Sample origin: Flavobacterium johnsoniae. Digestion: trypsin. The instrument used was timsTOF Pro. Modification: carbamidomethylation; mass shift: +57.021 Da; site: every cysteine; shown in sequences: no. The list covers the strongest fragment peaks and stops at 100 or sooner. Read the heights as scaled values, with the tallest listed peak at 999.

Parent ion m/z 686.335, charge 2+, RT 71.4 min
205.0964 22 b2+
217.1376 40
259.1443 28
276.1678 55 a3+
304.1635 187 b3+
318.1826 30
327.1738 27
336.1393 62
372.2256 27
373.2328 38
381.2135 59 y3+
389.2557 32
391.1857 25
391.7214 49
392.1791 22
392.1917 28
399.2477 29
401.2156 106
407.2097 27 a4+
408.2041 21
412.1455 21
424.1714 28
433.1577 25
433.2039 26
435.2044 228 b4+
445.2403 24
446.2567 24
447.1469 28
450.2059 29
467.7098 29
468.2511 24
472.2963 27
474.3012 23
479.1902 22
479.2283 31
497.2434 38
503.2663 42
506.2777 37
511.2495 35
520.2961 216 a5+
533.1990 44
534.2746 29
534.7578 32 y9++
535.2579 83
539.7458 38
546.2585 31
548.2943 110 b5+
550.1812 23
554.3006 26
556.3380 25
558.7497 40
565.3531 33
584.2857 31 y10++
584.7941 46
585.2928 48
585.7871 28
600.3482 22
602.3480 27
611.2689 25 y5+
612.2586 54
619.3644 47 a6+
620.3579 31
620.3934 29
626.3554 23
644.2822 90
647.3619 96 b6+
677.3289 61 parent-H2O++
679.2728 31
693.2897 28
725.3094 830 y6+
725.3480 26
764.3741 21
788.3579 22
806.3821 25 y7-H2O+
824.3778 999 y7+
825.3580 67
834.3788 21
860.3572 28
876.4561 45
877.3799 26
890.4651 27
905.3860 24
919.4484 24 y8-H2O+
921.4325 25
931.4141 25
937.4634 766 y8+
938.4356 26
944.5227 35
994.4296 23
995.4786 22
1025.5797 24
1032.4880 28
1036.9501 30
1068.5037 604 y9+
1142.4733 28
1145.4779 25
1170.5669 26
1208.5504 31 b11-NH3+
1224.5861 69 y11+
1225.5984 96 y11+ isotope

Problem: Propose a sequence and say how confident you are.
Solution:
- FGVMLVNDDSFK - 99%

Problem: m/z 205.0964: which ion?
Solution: That peak, m/z 205.0964, is b2+: the first 2 residues (FG), charge 1+.